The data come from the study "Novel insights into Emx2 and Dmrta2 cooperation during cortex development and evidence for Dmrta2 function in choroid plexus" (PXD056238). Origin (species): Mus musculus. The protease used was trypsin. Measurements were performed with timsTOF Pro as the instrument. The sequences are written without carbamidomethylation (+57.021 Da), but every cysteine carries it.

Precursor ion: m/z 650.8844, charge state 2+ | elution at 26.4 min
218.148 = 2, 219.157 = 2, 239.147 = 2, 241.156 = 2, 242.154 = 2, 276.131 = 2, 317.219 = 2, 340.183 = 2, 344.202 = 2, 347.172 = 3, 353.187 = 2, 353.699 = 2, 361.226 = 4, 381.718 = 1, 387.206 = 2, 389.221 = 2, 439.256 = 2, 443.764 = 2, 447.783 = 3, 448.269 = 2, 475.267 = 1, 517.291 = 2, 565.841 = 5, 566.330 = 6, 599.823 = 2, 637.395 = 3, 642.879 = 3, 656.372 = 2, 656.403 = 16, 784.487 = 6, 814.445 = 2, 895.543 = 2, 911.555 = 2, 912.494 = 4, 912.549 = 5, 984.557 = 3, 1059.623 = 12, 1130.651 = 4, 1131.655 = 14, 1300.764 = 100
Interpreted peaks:
218.148 → y_2+ +AK
317.219 → y_3+ +V
656.403 → y_6+ +PEI
784.487 → y_7+ +K
912.549 → y_8+ +Q
1059.623 → y_9+ +F
1130.651 → y_10+ +A
565.841 → y_10++
242.154 → b_3+ +GIA
389.221 → b_4+ +F
984.557 → b_9+
447.783 → y_8-H2O++
448.269 → y_8-NH3++
361.226 → a_4+
1300.764 → precursor+
347.172 → internal AFQ
439.256 → internal PEIV
475.267 → internal AFQK
Peptide: GIAFQKPEIVAK (99%)
Calculated mass: 1299.7551 Da | Mass error: -0.6 ppm | Share of listed intensity explained: 74% | Cleavages seen: 7 of 11 | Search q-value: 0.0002 | Protein match: Laminin subunit alpha-2 (Lama2, Q60675)